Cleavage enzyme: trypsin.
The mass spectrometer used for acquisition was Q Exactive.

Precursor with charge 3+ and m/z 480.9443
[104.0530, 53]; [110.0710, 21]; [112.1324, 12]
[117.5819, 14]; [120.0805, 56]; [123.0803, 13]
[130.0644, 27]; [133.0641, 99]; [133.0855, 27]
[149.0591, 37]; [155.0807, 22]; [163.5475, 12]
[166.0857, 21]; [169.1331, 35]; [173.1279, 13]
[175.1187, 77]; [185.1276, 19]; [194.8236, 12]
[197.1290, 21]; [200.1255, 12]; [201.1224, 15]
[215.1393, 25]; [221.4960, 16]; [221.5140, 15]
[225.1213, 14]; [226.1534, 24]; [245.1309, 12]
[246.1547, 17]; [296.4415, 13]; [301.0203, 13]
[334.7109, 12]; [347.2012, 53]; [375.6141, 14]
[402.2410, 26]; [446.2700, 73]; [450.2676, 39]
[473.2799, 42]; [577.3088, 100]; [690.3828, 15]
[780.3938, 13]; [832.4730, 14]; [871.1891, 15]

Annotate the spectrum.
y5 at 577.3088, y1 at 175.1187, y4 at 446.2700, y3 at 347.2012, imm. M at 104.0530, y9++ at 473.2799, a2 at 215.1393, y2 at 246.1547, y8 at 832.4730, b2-H2O at 225.1213

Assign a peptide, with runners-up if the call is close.
ELGPVLAALMVTAR
Certainty: 0.99